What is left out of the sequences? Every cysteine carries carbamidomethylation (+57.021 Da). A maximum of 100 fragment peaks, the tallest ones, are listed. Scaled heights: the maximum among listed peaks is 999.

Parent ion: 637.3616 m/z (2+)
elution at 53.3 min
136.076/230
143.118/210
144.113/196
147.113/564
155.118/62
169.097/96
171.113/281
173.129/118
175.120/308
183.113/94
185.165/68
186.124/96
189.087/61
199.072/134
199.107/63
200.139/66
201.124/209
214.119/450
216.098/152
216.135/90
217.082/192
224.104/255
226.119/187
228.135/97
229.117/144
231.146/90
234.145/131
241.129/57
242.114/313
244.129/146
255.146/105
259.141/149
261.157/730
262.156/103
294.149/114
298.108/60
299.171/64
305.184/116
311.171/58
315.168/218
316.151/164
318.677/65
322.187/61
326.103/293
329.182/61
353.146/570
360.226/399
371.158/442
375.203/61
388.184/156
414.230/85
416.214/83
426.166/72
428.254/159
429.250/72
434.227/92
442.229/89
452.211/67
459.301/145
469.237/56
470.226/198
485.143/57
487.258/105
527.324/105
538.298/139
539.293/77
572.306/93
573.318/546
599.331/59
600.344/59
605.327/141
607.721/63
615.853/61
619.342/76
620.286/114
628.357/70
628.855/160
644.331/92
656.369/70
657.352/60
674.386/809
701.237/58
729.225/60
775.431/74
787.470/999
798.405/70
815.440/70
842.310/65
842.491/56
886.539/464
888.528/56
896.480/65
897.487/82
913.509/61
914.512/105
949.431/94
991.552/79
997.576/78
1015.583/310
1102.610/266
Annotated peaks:
m/z 147.113: y1 +K
m/z 261.157: y2 +N
m/z 360.226: y3 +V
m/z 459.301: y4 +V
m/z 674.386: y6 +TN
m/z 787.470: y7 +I
m/z 886.539: y8 +V
m/z 1015.583: y9 +E
m/z 1102.610: y10 +S
m/z 259.141: b2 +[Carbamyl]-KS
m/z 388.184: b3 +E
m/z 487.258: b4 +V
m/z 600.344: b5 +I
m/z 244.129: y2-NH3
m/z 656.369: y6-H2O
m/z 657.352: y6-NH3
m/z 329.182: y6-NH3++
m/z 997.576: y9-H2O
m/z 241.129: b2-H2O
m/z 242.114: b2-NH3
m/z 371.158: b3-NH3
m/z 469.237: b4-H2O
m/z 470.226: b4-NH3
m/z 798.405: b7-NH3
m/z 896.480: b8-H2O
m/z 144.113: a1
m/z 231.146: a2
m/z 628.357: precursor-H2O++
m/z 628.855: precursor-NH3++
m/z 186.124: internal NV-CO
m/z 189.087: internal SE-CO
m/z 199.072: internal SE-H2O
m/z 214.119: internal NV
m/z 216.098: internal TN
m/z 217.082: internal SE
m/z 315.168: internal TNV
m/z 316.151: internal SEV
m/z 428.254: internal VITN
Sequence: [Carbamyl]-KSEVITNVVNK
Posterior probability: 90%
Alternative assignments: none
Bonds covered: 9 of 10; Observed mass: 1272.709 Da; Residues whose order the peaks leave open: T6-N7

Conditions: The sample derives from Bombyx mori. Sample conditions: material: whole animal; time: pupa, day 3 post-pupation; stage: pupa. The proteins were cleaved with trypsin. Run on Orbitrap Exploris 480, fragmented with HCD.